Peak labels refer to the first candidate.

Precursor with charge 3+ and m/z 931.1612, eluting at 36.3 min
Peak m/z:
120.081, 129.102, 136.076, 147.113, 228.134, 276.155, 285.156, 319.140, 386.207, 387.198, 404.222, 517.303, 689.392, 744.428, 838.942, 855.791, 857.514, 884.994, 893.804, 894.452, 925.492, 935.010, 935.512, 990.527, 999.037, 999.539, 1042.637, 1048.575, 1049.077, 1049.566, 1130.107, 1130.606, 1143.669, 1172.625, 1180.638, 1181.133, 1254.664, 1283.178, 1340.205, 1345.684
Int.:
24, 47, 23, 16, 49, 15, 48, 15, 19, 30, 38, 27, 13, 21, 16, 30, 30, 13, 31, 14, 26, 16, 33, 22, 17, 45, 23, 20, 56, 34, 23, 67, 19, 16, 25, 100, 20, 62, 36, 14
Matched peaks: y1 147.113 | y2 276.155 | y4 517.303 | y6 744.428 | y7 857.514 | y9 1042.637 | y10 1143.669 | y12++ 689.392 | y16++ 935.010 | y17++ 999.037 | y18++ 1048.575 | y19++ 1130.107 | y20++ 1180.638 | b2 228.134 | b3 285.156 | y1-H2O 129.102 | y3-H2O 386.207 | y17-NH3++ 990.527 | precursor-NH3+++ 925.492 | NGF internal 319.140 | imm. F 120.081 | imm. Y 136.076 | y16++ isotope 935.512
Best match: INGFTYVQTKFDYATGKLNIIQEK (very high)
Mods: none; Chemical formula: C129H199N31O38; Calculated monoisotopic mass: 2790.4592 Da; Precursor mass error: +0.9 ppm; Explained intensity: 48%; Backbone bonds with an ion: 15 of 23; Protein: GGGtGRT protein (Amuc_1903, B2UNK1); Protein's organism: Akkermansia muciniphila; Neutral mass: 2790.462 Da; Order taken from the database: I1-N2, T9-D12, Y13-A14, G16-K17, N19-I20, I21-Q22

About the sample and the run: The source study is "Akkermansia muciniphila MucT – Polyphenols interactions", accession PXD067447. The sample originates from Akkermansia muciniphila ATCC BAA-835. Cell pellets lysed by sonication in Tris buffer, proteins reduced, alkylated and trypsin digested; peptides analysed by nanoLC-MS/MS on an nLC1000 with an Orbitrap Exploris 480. The sample: strain: MucT (ATCC BAA-835); material: cells; medium: basal medium; treatment: vehicle control; time: 12 h. Proteolysis: trypsin. MS instrument: Orbitrap Exploris 480 | fragmentation: HCD.